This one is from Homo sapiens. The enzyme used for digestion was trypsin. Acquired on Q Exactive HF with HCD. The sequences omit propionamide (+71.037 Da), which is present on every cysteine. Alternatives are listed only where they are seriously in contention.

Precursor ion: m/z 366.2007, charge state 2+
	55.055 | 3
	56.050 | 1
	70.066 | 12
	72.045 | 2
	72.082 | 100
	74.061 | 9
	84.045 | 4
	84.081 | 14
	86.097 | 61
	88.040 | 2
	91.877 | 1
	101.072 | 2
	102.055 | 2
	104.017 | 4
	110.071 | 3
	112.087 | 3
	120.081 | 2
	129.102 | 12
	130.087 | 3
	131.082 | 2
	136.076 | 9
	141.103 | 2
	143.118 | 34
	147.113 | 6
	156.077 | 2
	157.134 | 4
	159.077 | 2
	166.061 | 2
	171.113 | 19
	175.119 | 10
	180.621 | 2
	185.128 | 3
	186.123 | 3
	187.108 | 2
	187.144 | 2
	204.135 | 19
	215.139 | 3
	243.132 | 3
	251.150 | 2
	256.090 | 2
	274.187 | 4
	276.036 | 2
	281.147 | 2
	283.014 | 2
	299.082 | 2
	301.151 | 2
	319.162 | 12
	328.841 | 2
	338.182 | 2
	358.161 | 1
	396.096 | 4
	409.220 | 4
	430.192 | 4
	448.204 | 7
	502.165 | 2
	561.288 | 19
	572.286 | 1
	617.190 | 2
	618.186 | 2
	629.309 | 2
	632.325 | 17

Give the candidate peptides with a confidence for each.
VALEDGK
Confidence: near certain
Competing matches: -

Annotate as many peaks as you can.
y1 +K 147.113; y2 +G 204.135; y3 +D 319.162; y4 +E 448.204; y5 +L 561.288; y5++ 281.147; y6 +A 632.325; b2 +VA 171.113; y1-H2O 129.102; y1-NH3 130.087; y2-H2O 186.123; y2-NH3 187.108; y3-H2O 301.151; y4-H2O 430.192; a2 143.118; internal AL-CO 157.134; internal AL 185.128; internal LE-CO 215.139; internal LE 243.132; internal LED 358.161; V immonium 72.082; E-H2O immonium 84.045; K-NH3 immonium 84.081; L/I immonium 86.097; D immonium 88.040; E immonium 102.055